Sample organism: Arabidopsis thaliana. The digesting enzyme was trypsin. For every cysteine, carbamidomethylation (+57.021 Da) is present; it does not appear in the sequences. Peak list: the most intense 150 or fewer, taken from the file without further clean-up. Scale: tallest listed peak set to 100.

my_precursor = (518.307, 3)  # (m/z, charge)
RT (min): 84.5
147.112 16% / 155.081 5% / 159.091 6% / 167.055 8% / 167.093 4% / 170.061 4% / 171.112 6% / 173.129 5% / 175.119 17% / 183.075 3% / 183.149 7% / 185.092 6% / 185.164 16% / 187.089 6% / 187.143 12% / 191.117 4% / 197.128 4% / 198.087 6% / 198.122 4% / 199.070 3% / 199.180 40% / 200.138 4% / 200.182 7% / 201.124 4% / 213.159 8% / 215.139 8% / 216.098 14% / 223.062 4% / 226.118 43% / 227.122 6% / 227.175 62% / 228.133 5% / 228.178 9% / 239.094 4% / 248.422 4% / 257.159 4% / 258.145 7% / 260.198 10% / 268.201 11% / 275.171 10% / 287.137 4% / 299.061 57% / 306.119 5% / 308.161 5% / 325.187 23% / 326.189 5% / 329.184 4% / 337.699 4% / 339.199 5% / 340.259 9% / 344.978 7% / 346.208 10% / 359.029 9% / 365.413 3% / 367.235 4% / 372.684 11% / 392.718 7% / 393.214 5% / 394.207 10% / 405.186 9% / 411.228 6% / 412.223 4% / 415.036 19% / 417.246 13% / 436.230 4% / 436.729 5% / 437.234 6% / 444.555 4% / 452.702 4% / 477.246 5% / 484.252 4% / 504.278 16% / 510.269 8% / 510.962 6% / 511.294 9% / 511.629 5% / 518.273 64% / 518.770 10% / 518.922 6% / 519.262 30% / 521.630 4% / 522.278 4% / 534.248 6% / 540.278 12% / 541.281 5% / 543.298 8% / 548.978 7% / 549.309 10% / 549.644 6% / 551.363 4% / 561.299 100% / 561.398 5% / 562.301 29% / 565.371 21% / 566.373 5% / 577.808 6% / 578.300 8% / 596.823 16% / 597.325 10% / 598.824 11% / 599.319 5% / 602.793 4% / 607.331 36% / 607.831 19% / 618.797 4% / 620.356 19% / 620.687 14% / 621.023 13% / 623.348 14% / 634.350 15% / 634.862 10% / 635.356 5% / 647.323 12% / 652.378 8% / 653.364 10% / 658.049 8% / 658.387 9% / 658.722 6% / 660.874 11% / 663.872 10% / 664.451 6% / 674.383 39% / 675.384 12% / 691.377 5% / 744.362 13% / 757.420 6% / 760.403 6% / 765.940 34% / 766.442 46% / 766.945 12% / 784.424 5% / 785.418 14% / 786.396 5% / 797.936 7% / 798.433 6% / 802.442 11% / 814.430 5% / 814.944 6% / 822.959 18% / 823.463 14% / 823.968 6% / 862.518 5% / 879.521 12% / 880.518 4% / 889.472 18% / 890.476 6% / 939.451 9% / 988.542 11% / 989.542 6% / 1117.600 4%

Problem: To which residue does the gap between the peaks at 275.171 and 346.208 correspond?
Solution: Observed 71.037, residue mass 71.037, matched to alanine (A).

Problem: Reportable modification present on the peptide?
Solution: None.

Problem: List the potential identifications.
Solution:
- LLIPQVSQLGSAAQK: near certain, 99%

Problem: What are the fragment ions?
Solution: 147.11 y1 | 198.09 int. GSA-H2O | 199.18 a2 | 200.18 a2 13C | 216.10 int. GSA | 227.18 b2 | 228.18 b2 13C | 257.16 y2-H2O | 258.15 y2-NH3 | 275.17 y2 | 287.14 int. GSAA | 325.19 int. PQV | 326.19 int. PQV 13C | 329.18 y3-NH3 | 337.70 y7^2+ | 340.26 b3 | 346.21 y3 | 392.72 y8-H2O^2+ | 393.21 y8-NH3^2+ | 417.25 y4 | 436.73 y9-NH3^2+ | 437.23 y9-NH3^2+ 13C | 504.28 y5 | 540.28 int. PQVSQ | 541.28 int. PQVSQ 13C | 561.30 y6 | 562.30 y6 13C | 565.37 b5 | 566.37 b5 13C | 607.33 y12^2+ | 607.83 y12^2+ 13C | 653.36 int. PQVSQL | 663.87 y13^2+ | 674.38 y7 | 675.38 y7 13C | 784.42 y8-H2O | 785.42 y8-NH3 | 802.44 y8 | 879.52 b8 | 880.52 b8 13C | 889.47 y9 | 890.48 y9 13C | 988.54 y10 | 989.54 y10 13C

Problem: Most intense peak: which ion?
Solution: The peak at m/z 561.299 is assigned to y6, which represents the last 6 residues (GSAAQK), charge 1+.